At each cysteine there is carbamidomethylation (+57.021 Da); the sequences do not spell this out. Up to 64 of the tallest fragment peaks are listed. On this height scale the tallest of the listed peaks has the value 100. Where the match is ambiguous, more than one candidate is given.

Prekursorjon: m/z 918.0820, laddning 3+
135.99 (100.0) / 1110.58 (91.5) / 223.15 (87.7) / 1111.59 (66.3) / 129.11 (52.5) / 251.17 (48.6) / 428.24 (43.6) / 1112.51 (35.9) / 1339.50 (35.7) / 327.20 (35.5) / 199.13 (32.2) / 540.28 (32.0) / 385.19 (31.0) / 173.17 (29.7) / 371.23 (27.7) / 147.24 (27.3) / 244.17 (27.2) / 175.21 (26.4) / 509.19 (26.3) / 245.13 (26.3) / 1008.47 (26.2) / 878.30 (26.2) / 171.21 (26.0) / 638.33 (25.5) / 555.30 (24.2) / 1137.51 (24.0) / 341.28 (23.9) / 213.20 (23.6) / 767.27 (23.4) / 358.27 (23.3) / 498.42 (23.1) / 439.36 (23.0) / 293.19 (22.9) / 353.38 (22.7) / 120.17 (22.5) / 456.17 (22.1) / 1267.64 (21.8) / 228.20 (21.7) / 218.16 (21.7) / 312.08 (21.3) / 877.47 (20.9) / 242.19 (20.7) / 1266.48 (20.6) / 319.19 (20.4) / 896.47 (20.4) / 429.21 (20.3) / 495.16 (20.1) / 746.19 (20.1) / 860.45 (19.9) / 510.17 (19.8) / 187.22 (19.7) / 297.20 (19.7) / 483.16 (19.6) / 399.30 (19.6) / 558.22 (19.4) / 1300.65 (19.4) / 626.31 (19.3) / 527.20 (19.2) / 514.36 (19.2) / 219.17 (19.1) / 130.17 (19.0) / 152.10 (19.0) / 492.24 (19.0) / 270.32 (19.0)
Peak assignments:
129.11 y1-H2O+
135.99 imm(Y)
147.24 y1+
218.16 y2+
223.15 a2+
251.17 b2+
319.19 y3+
492.24 y4-NH3+
509.19 y4+
638.33 y5+
767.27 y6+
877.47 y7-H2O+
1008.47 y8+
1137.51 y9+
1300.65 y10+
1339.50 b11+
Match: SYVDCQDKVDELYELQEEW[Trp->Kynurenin]TAK [highly likely, 90%]
Error: +0.7 ppm | Intensity explained: 32% | Bonds covered: 11 of 21 | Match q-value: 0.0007 | From protein: Glycogen phosphorylase (glgP, P0AC86) | Organism: Escherichia coli | Neutral mass: 2751.224 Da | Residues whose order the peaks leave open: S1-Y2, V3-E11, L15-Q16

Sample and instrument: The analysed material came from Escherichia coli. Recorded for this sample: material: cell pellet; medium: Mueller-Hinton II broth; time: overnight culture. Protease: trypsin. Recorded with HCD fragmentation (instrument: Orbitrap Fusion Lumos). Fragment m/z values are accurate only to about 0.5.